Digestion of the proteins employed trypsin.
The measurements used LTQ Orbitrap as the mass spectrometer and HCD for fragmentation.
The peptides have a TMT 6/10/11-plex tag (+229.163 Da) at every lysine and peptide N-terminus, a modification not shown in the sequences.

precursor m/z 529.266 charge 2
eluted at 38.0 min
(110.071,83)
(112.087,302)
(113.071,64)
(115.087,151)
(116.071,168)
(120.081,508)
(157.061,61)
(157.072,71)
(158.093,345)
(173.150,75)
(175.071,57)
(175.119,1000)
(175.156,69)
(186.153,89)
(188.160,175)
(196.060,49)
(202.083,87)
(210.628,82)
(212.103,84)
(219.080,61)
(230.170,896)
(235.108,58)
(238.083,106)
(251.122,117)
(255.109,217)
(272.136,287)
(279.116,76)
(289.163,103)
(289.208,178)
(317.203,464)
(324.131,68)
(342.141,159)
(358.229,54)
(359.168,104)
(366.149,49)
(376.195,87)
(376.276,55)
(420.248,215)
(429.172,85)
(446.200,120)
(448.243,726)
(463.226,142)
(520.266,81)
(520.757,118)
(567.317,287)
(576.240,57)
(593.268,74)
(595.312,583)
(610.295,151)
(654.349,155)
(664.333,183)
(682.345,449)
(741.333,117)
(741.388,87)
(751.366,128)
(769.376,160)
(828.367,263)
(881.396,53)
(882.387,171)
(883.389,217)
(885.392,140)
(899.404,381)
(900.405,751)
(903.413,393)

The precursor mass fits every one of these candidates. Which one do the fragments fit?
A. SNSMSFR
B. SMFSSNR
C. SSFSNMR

It's B: SMFSSNR.

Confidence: probable, 90%
Peak assignments:
112.087: immonium R-NH3
120.081: immonium F
157.061: int. SS-H2O
158.093: y1-NH3+
175.071: int. SS
175.119: y1+
202.083: int. SN
230.170: whole tag
235.108: int. FS
251.122: int. MF-CO
272.136: y2-NH3+
279.116: int. MF
289.163: y2+
289.208: a1+
317.203: b1+
359.168: y3-NH3+
366.149: int. MFS
376.195: y3+
420.248: a2+
446.200: y4-NH3+
448.243: b2+
463.226: y4+
520.266: prec-H2O++
520.757: prec-NH3++
567.317: a3+
593.268: y5-NH3+
595.312: b3+
610.295: y5+
654.349: a4+
664.333: b4-H2O+
682.345: b4+
741.333: y6+
751.366: b5-H2O+
769.376: b5+